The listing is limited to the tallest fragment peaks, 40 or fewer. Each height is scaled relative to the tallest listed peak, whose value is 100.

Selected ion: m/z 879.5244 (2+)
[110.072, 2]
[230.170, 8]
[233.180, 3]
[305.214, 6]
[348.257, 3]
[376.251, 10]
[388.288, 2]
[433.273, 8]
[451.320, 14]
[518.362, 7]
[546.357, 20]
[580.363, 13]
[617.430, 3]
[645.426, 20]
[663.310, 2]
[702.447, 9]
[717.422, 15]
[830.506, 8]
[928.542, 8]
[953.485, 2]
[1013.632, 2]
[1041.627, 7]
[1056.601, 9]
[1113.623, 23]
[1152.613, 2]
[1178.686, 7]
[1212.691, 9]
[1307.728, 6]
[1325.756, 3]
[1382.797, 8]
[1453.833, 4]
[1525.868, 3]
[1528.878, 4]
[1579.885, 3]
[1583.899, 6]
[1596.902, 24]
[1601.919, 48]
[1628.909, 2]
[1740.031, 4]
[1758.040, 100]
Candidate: (tmtpro)-AGLVGPELHEK(tmtpro)
P(correct): 0.99
Next best: none
Mods: a TMTpro tag on the N-terminus and a TMTpro tag on K11; Chemical formula: C67[13C]14H134N16[15N]4O22; Calculated monoisotopic mass: 1757.0333 Da; Precursor mass error: +0.6 ppm; Intensity explained: 73%; Cleavages seen: 9 of 10; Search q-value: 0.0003; Observed mass: 1757.034 Da; Order not fixed by the main ion series: P6-E7
Peak labels: {"110.072": "imm. H", "305.214": "whole tag", "348.257": "a1", "376.251": "b1", "433.273": "b2", "451.320": "y1", "518.362": "a3", "546.357": "b3", "580.363": "y2", "617.430": "a4", "645.426": "b4", "702.447": "b5", "717.422": "y3", "830.506": "y4", "928.542": "b7", "1013.632": "a8", "1041.627": "b8", "1056.601": "y6", "1113.623": "y7", "1178.686": "b9", "1212.691": "y8", "1307.728": "b10", "1382.797": "y10", "1758.040": "parent"}

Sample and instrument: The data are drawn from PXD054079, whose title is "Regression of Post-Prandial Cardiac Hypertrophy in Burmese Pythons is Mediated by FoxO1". The sample derives from Python bivittatus. The sample: material: heart ventricle tissue; mixed: pooled feeding timepoints (TMT multiplex). Cleaved with trypsin. Acquisition was done on Q Exactive HF-X. Charge deconvolution was applied to those fragments whose charge was readable.